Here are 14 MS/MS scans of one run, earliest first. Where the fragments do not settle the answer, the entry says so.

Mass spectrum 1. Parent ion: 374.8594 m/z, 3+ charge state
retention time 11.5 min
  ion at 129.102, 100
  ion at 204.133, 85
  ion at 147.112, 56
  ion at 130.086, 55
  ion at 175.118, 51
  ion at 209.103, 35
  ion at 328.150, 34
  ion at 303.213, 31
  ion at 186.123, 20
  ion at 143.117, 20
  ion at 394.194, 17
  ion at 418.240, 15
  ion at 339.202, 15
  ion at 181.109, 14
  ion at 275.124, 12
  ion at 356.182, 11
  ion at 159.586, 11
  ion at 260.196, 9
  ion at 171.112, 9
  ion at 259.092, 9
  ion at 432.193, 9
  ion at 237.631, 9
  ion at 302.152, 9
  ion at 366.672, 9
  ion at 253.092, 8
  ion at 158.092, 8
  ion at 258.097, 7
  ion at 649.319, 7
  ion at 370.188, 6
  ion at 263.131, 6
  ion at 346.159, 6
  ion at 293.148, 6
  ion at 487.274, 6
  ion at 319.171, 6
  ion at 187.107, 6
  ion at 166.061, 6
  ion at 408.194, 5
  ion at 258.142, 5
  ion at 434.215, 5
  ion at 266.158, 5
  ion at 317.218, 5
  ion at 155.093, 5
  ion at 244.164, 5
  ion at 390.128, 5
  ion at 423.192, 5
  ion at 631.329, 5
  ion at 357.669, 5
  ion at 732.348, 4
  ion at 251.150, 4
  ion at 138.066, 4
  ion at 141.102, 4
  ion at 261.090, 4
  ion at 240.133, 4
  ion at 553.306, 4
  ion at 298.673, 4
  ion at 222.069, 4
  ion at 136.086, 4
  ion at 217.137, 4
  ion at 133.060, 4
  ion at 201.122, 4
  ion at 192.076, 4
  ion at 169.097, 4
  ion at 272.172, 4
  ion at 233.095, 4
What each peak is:
129.10: y1-H2O
130.09: y1-NH3
147.11: y1
181.11: a2
209.10: b2
237.63: b4++
260.20: y2
293.15: b5-H2O++
302.15: b5++
328.15: b3-H2O
346.16: b3
357.67: b6-H2O++
366.67: b6++
390.13: internal EEM
432.19: b7++
649.32: y5
Top hit: HAHKEEMIK - 99%
Theoretical neutral mass: 1121.5652 Da; Precursor mass error: -7.8 ppm; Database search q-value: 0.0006; Neutral mass: 1121.556 Da

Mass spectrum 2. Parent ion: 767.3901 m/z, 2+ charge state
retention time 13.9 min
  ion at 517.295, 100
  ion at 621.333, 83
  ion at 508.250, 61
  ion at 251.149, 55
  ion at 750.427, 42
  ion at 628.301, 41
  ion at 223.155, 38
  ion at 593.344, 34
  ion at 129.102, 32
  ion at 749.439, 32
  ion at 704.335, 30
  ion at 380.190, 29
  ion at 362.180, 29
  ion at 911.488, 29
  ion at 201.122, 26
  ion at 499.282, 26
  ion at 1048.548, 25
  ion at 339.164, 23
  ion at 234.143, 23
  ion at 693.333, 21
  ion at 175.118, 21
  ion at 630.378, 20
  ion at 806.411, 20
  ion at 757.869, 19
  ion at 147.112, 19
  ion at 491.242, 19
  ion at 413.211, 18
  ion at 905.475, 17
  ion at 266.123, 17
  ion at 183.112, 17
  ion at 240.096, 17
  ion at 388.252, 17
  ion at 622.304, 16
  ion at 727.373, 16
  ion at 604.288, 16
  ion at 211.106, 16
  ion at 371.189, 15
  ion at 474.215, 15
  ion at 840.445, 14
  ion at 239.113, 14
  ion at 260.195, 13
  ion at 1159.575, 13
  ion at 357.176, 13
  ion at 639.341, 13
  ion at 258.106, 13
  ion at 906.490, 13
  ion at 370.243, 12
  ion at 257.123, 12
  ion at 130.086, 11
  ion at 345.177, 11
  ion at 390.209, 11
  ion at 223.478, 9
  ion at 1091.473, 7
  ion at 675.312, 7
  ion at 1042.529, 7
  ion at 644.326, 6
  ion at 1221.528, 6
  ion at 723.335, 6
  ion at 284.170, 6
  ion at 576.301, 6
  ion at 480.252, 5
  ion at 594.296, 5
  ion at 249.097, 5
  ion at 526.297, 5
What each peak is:
129.10: y1-H2O
130.09: y1-NH3
147.11: y1
201.12: a2
211.11: b2-H2O
234.14: y2
339.16: b3-H2O
345.18: y3-H2O
357.18: b3
474.22: y4-NH3
491.24: y4
604.29: b5-H2O
628.30: y5
644.33: y11-NH3++
675.31: b6-H2O
693.33: b6
727.37: y6
806.41: b7
840.45: y7
905.48: b8
911.49: y8
1042.53: b9
1048.55: y9
1159.58: y10-NH3
Top hit: EVQQHALVHQESK with an M+1 precursor - 99%
Theoretical neutral mass: 1531.7743 Da; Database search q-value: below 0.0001; Neutral mass: 1532.766 Da (M+1 peak)

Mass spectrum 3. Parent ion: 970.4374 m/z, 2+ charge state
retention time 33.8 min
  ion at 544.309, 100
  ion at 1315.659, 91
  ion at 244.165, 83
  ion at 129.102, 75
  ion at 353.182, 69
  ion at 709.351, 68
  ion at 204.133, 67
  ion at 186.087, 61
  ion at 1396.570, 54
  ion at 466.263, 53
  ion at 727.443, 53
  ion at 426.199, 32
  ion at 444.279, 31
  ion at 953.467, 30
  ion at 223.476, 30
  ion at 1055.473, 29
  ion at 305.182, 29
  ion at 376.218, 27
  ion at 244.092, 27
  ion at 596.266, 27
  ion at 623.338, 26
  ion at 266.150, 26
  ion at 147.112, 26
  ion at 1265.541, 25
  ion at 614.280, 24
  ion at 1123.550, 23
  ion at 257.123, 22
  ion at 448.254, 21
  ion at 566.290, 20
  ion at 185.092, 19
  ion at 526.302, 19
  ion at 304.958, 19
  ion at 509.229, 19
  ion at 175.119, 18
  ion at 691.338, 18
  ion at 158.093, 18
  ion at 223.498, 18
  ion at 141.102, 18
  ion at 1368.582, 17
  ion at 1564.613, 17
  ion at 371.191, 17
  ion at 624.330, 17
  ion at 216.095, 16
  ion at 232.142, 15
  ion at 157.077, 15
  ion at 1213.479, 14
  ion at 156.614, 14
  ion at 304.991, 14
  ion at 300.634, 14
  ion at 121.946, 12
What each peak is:
129.10: y1-H2O
147.11: y1
158.09: a2
186.09: b2
204.13: y2
257.12: b3
305.18: y3
376.22: y4
526.30: y6-H2O
544.31: y6
1055.47: y11
1265.54: b13
1368.58: a14
1396.57: b14
Top hit: NAASQQDAVTEGAMPAATGK and a sodium ion in place of a proton (+21.982 Da), position not fixed by the fragments - 40%
Neutral mass: 1938.860 Da

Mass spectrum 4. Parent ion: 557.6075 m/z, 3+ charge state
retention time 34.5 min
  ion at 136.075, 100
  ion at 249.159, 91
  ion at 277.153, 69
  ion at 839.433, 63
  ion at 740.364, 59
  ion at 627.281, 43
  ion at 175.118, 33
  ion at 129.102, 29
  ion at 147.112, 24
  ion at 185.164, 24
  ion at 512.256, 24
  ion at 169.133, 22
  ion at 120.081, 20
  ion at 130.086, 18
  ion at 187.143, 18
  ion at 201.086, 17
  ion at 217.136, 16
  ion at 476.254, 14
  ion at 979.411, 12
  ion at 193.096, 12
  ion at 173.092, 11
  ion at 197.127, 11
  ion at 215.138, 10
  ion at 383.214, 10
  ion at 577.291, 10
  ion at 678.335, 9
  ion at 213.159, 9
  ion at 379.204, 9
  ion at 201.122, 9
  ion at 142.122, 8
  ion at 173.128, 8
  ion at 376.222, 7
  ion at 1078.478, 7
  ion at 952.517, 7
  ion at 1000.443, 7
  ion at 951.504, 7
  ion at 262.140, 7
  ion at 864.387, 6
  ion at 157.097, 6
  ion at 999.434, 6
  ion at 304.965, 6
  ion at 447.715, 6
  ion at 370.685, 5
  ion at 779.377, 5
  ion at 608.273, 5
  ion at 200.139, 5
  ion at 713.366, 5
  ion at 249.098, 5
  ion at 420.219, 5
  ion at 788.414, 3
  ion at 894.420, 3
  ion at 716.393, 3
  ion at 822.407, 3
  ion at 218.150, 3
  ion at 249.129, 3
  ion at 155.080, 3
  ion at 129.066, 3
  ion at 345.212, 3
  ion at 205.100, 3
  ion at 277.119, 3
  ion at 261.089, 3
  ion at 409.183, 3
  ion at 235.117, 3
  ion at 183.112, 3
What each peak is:
129.10: y1-H2O
130.09: y1-NH3
147.11: y1
187.14: a2
197.13: b2-H2O
215.14: b2
262.14: y2
608.27: y10++
864.39: y7
979.41: y8
1078.48: y9
Top hit: LTLQHVN[Deamidated]SNQC[Carbamidomethyl]LDK - 85%
Theoretical neutral mass: 1669.8094 Da; Precursor mass error: -5.2 ppm; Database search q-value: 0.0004; Neutral mass: 1669.801 Da

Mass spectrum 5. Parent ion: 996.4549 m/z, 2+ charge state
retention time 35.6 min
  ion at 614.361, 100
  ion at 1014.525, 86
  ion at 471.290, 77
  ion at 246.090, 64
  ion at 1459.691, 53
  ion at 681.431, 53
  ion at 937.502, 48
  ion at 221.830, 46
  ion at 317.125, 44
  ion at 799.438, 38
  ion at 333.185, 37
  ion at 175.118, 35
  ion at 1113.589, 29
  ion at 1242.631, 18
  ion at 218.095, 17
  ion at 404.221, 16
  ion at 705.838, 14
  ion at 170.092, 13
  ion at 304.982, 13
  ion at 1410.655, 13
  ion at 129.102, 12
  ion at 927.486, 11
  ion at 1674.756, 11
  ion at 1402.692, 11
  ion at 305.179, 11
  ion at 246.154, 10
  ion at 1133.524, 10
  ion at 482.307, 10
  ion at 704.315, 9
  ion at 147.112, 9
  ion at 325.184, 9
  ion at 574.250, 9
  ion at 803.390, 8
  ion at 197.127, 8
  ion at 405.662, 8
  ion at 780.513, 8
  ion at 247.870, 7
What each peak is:
175.12: y1
218.10: a2
246.09: b2
246.15: y2
317.13: b3
333.19: y3
404.22: y4
614.36: y6
799.44: y8
927.49: y9
1014.53: y10
1113.59: y11
1242.63: y12
1402.69: y13
1459.69: y14
1674.76: y16
Top hit: NMASQGC[Carbamidomethyl]EVSQGQPLASAR with an M+1 precursor - 99%
Theoretical neutral mass: 1989.8997 Da; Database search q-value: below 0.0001; Neutral mass: 1990.895 Da (M+1 peak)

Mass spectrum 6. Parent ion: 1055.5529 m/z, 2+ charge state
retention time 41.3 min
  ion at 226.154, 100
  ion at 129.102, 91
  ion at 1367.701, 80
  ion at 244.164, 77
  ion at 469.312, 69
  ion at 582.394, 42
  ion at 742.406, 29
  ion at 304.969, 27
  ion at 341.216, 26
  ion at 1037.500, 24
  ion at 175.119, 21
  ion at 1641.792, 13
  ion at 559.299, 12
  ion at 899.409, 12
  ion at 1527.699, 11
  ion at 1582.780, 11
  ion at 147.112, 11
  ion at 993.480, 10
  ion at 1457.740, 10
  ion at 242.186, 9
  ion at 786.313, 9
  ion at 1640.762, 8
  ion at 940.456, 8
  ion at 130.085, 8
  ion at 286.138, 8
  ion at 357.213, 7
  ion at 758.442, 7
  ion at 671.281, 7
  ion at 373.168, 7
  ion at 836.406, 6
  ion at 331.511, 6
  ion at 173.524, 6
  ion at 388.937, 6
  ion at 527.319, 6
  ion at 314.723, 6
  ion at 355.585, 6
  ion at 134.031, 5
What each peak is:
129.10: y1-H2O
130.09: y1-NH3
147.11: y1
226.15: y2-H2O
242.19: b2
244.16: y2
286.14: internal N[Deamidated]GL
357.21: b3
373.17: internal N[Deamidated]GLS
469.31: y4
527.32: b5
582.39: y5
671.28: internal PSEEEV
742.41: b7
1367.70: y12
1527.70: b14
1582.78: y14
Top hit: LKN[Deamidated]GLSQPSEEEVDIPKPK with an M+1 precursor - 90%
Theoretical neutral mass: 2108.1001 Da; Neutral mass: 2109.091 Da (M+1 peak)

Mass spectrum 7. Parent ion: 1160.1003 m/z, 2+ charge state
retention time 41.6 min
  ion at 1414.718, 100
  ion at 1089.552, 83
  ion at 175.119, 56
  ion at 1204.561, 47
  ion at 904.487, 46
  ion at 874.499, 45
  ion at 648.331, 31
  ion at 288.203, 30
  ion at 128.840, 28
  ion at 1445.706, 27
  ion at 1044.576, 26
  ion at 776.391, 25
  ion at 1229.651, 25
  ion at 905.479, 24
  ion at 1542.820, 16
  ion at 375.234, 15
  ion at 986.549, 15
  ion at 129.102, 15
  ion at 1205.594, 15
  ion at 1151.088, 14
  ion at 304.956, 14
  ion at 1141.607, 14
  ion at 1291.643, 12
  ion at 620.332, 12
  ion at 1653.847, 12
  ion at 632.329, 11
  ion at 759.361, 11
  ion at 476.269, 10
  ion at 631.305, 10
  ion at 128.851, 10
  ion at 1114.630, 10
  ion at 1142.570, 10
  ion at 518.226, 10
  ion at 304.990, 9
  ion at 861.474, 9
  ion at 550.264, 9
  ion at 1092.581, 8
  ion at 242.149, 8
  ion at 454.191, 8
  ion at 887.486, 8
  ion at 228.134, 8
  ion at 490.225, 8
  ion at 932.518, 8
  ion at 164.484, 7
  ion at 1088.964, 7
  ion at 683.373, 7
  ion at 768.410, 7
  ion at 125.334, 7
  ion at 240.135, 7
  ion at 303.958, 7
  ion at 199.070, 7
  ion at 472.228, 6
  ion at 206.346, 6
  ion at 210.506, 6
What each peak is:
175.12: y1
228.13: internal NI
242.15: internal IQ
288.20: y2
518.23: b4-NH3
631.31: b5-NH3
632.33: y5
648.33: b5
759.36: b6-NH3
776.39: b6
904.49: b7
1089.55: y9
1114.63: b9
1151.09: prec-NH3++
1229.65: b10
1414.72: y12
1542.82: y13
1653.85: y14-NH3
Top hit: KYENIQKPLN[Deamidated]SIQENTELR with an M+1 precursor - 90%
Theoretical neutral mass: 2317.1914 Da; Neutral mass: 2318.186 Da (M+1 peak)

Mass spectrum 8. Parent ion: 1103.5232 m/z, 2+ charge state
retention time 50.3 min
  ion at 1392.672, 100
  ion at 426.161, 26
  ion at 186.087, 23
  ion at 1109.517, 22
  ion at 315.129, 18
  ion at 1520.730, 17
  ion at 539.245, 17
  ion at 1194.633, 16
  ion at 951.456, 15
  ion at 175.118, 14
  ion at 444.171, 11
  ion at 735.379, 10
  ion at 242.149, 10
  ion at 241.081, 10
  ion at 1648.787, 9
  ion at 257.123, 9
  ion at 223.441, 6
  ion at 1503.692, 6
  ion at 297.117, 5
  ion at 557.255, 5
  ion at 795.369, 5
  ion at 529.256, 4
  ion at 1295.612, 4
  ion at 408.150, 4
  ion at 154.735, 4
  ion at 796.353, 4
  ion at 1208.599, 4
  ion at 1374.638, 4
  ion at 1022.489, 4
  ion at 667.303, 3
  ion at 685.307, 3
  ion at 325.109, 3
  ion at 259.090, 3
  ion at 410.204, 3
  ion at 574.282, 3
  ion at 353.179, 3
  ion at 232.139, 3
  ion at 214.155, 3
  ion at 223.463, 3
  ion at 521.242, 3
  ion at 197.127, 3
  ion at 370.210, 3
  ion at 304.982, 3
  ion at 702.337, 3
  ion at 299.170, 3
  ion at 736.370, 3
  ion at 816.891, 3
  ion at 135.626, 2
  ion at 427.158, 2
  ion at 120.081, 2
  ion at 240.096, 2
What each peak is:
175.12: y1
186.09: internal GQ
214.16: internal QL-CO
241.08: b2-H2O
242.15: internal QL
257.12: internal QQ
259.09: b2
297.12: internal EGQ-H2O
299.17: internal GQL
315.13: internal EGQ
370.21: internal QLQ
426.16: b4-H2O
444.17: b4
529.26: a5
539.25: b5-H2O
557.26: b5
667.30: b6-H2O
685.31: b6
735.38: y7
951.46: y9
1022.49: y10
1109.52: y11
1208.60: y12
1295.61: y13
1392.67: y14
1503.69: y15-NH3
1520.73: y15
1648.79: y16
Top hit: EEGQLQQPSVSASEGTGLMTR with an M+1 precursor - 99%
Theoretical neutral mass: 2204.0379 Da; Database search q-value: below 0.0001; Neutral mass: 2205.032 Da (M+1 peak)

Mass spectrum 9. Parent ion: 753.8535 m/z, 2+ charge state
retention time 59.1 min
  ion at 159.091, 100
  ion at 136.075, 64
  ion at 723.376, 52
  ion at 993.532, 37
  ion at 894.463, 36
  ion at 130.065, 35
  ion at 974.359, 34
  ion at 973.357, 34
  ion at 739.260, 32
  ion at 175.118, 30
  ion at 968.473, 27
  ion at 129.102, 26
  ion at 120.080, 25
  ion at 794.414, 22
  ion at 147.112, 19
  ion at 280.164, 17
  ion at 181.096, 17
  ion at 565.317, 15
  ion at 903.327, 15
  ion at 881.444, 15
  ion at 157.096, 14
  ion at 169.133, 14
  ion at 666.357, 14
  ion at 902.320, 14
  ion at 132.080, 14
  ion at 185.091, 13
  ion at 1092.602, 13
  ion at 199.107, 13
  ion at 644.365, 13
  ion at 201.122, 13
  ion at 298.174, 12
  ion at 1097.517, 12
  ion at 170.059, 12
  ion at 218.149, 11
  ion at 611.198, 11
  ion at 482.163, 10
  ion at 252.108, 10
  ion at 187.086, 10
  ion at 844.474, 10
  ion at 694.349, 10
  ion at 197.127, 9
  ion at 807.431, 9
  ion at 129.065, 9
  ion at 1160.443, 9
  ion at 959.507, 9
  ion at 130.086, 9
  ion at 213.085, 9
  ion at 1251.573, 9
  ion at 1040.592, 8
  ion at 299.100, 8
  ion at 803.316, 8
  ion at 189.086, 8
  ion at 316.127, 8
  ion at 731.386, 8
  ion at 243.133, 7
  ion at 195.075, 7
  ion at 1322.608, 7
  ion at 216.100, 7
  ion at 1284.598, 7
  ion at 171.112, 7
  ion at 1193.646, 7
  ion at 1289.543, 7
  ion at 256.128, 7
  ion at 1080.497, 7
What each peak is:
120.08: imm. F
129.10: y1-H2O
130.09: y1-NH3
136.08: imm. Y
147.11: y1
157.10: a2
185.09: b2
201.12: y2-NH3
218.15: y2
256.13: b3
1251.57: y11
1322.61: y12
Top hit: SPASDTYIVFGEAK with a sodium ion in place of a proton (+21.982 Da) (unlocalised) - 40%
Neutral mass: 1505.692 Da

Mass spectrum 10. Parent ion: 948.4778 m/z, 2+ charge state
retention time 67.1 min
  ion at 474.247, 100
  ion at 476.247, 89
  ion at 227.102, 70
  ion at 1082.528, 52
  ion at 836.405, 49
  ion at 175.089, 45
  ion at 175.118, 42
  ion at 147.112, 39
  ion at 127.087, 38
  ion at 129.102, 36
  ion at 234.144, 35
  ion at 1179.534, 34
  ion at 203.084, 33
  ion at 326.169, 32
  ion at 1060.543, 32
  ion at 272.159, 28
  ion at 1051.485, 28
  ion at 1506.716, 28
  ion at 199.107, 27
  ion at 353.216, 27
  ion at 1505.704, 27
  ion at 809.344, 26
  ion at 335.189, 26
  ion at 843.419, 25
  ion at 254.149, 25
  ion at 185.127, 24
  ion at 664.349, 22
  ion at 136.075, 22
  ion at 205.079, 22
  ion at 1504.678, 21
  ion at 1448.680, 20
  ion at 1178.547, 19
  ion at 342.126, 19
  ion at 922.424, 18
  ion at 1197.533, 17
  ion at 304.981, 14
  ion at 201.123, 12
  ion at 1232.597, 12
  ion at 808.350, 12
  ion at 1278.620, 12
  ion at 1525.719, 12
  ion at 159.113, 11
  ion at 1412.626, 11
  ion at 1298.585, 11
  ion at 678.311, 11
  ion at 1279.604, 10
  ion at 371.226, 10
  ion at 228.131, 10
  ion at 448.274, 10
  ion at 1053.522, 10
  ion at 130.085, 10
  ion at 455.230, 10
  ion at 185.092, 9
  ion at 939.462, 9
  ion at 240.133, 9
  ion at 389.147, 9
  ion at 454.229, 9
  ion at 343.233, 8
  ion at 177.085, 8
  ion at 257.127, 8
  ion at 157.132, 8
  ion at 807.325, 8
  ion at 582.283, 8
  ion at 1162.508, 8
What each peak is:
129.10: y1-H2O
130.09: y1-NH3
147.11: y1
157.13: a2
185.13: b2
234.14: y2
254.15: b3-H2O
272.16: b3
335.19: y3
343.23: a4
353.22: b4-H2O
371.23: b4
448.27: y4
664.35: y6
836.41: b8
939.46: prec-H2O++
1060.54: y10
1179.53: y11-H2O
1232.60: b12
1298.59: y12
1412.63: y13
1448.68: b14
1525.72: y14
Top hit: LASVLNTDPALDSELTSK, carrying a sodium ion in place of a proton (+21.982 Da) at an undetermined site - 90%
Neutral mass: 1894.941 Da

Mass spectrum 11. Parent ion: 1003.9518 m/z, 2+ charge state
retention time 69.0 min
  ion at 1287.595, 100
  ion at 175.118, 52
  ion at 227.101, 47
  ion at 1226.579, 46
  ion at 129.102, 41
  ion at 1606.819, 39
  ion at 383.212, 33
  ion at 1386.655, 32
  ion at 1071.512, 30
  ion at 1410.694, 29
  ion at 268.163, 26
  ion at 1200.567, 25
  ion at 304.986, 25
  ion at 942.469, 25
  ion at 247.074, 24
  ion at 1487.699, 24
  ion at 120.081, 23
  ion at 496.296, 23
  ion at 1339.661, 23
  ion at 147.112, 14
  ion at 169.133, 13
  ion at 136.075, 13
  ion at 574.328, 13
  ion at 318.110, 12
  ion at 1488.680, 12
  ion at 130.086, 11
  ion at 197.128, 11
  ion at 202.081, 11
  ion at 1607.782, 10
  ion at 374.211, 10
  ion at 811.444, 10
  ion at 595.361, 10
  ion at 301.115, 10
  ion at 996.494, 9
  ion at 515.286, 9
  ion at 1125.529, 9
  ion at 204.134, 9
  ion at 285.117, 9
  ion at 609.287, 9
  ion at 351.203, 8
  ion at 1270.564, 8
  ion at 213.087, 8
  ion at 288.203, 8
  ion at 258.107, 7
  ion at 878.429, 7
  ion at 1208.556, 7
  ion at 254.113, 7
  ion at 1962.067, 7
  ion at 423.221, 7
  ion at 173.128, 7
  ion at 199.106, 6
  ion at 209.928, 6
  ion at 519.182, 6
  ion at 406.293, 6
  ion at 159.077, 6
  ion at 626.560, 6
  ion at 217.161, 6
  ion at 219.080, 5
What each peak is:
175.12: y1
202.08: internal NS
219.08: a2
247.07: b2
301.12: internal DAN
318.11: b3
383.21: y3
496.30: y4
519.18: b5
595.36: y5
811.44: y7
942.47: y8
1071.51: y9
1200.57: y10
1270.56: y11-NH3
1287.60: y11
1386.66: y12
1487.70: y13
Top hit: MDANSTVSEEMSEVIHAR with an M+1 precursor - 99%
Theoretical neutral mass: 2004.8881 Da; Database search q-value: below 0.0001; Neutral mass: 2005.889 Da (M+1 peak)

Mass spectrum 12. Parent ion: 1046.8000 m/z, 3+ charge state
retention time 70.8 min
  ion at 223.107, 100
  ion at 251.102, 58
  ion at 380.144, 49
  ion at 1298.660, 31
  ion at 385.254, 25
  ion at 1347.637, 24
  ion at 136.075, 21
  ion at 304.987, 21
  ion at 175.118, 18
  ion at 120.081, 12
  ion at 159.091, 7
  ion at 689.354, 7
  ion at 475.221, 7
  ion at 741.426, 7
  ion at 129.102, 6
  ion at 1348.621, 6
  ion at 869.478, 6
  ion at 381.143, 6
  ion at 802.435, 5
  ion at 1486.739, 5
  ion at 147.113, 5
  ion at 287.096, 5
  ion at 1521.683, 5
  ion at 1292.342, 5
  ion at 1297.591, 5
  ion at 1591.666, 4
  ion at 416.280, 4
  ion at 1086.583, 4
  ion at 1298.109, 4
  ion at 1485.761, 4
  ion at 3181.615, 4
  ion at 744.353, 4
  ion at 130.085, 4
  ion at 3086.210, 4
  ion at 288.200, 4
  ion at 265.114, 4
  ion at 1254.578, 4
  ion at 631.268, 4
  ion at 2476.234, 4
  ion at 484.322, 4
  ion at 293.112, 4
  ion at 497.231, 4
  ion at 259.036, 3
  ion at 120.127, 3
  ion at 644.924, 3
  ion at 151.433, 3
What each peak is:
120.08: imm. F
136.08: imm. Y
175.12: y1
223.11: a2
251.10: b2
288.20: y2
293.11: internal YE
380.14: b3
385.25: y3
484.32: y4
741.43: y6
869.48: y7
1297.59: y22++
Top hit: SYEYN[Deamidated]NYEESFSHSSDLTLQQEVPIR with an M+2 precursor - 50% or SYEYNN[Deamidated]YEESFSHSSDLTLQQEVPIR with an M+2 precursor - 40%
Neutral mass: 3137.378 Da (M+2 peak)

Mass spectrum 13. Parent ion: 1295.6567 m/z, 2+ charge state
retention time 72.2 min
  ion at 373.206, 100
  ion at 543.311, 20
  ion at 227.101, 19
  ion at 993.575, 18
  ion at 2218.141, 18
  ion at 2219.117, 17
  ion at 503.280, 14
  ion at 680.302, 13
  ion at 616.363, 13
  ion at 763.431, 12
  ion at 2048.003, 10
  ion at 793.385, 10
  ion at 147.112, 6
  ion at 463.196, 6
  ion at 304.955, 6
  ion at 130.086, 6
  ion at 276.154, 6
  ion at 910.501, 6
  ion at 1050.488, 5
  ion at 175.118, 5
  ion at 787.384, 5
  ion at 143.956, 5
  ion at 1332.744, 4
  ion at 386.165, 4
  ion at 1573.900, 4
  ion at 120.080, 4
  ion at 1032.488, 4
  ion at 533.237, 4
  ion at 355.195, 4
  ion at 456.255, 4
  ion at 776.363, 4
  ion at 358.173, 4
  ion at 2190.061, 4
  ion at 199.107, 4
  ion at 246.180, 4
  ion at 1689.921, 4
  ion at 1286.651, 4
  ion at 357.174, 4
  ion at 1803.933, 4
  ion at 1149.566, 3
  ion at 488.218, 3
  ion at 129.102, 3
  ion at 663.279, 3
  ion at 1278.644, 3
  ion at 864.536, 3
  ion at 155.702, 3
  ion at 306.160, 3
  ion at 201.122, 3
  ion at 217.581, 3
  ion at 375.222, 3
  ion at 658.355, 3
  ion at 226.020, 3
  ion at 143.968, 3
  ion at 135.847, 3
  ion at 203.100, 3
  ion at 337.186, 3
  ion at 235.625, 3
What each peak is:
129.10: y1-H2O
130.09: y1-NH3
147.11: y1
199.11: internal TP
203.10: b2
227.10: internal EP
276.15: y2
355.20: y3-H2O
357.17: internal QLD
373.21: y3
456.26: b4
543.31: y5
658.36: b12-NH3++
787.38: y7
864.54: b8
993.58: b9
1149.57: b21-NH3++
1286.65: prec-H2O++
1332.74: b12
1573.90: b14
1803.93: b16
2048.00: b18
2218.14: b20
Top hit: TTPRPVIVEPLEQLDDEDGLPEK - 99%
Theoretical neutral mass: 2589.3174 Da; Precursor mass error: -7.2 ppm; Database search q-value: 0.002; Neutral mass: 2589.299 Da

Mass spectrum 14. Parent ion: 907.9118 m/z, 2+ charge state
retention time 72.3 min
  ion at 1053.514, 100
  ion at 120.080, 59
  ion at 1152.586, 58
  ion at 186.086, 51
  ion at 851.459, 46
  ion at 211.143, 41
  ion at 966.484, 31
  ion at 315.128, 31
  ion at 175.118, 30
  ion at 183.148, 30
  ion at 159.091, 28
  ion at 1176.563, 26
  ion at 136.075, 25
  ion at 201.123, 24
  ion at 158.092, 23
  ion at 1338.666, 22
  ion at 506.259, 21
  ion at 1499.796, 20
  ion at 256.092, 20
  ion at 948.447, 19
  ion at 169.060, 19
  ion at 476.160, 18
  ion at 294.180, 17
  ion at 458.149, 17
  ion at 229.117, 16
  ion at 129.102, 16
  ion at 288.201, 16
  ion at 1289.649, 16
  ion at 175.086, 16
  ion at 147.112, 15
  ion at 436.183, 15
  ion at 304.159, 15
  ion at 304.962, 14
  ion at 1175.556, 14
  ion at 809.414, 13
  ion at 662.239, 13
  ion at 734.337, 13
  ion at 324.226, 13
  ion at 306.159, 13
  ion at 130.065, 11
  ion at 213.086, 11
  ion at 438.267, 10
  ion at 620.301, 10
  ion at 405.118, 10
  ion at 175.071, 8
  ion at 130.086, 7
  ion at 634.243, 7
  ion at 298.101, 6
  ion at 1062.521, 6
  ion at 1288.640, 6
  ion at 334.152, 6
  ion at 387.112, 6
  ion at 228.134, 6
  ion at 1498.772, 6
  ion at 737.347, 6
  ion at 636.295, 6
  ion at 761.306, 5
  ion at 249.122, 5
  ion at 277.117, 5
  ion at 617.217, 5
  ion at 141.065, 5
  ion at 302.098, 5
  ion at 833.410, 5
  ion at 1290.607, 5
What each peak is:
136.08: imm. Y
158.09: y1-NH3
159.09: imm. W
175.07: b2
175.12: y1
288.20: y2
302.10: internal DDA
387.11: b4-H2O
458.15: b5-H2O
476.16: b5
634.24: a6
662.24: b6
761.31: b7
851.46: y7
966.48: y8
1053.51: y9
1152.59: y10
1338.67: y11
Top hit: SSDDAWVSN[Deamidated]GTYLELR with an M+1 precursor - 90%
Theoretical neutral mass: 1812.8166 Da; Neutral mass: 1813.809 Da (M+1 peak)

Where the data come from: Sampled organism(s): Mus musculus. Sample details: material: male germ cells; fraction: fraction 1. Proteins were proteolysed with trypsin. The spectra come from Q Exactive HF, and fragmentation was by HCD.